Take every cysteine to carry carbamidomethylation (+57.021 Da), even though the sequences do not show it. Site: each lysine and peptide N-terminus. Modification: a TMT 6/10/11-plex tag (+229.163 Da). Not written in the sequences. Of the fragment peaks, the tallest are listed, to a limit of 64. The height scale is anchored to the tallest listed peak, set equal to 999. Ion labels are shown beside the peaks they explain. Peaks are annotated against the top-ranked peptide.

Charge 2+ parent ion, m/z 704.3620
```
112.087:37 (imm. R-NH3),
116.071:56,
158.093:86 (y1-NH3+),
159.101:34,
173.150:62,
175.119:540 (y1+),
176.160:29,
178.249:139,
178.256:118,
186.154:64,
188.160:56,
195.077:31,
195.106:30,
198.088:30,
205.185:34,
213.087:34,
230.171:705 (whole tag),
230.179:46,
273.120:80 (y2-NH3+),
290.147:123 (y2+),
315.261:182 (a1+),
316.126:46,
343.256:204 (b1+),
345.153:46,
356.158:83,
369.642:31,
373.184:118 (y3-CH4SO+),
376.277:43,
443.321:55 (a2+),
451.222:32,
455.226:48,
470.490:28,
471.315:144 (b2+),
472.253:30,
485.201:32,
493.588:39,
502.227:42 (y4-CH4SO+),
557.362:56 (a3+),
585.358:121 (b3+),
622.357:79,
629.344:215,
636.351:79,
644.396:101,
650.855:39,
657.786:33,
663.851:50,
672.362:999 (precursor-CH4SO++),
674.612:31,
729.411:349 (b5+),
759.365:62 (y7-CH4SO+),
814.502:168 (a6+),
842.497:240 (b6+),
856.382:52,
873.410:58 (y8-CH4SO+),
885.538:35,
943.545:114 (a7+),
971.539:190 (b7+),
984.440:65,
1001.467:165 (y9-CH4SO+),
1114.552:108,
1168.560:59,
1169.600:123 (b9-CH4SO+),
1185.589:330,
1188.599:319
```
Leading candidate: LQNSGIEM[Oxidation]DR (0.99)
Chemical formula: C54[13C]4H99N16[15N]O21S
Explained intensity: 64%
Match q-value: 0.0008
Protein match: FAD-dependent pyridine nucleotide-disulphide oxidoreductase (Dhaf_0851, B8FX28)
Protein positions: 248-257
Residues the ladder does not order: S4-G5

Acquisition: The material is from Desulfitobacterium hafniense DCB-2. Conditions of this sample: strain: DCB-2; material: cells; extract: OFF-Gel peptide fraction; fraction: 02. Digested with trypsin. For these measurements the instrument was Orbitrap Fusion Lumos and fragmentation was done by HCD.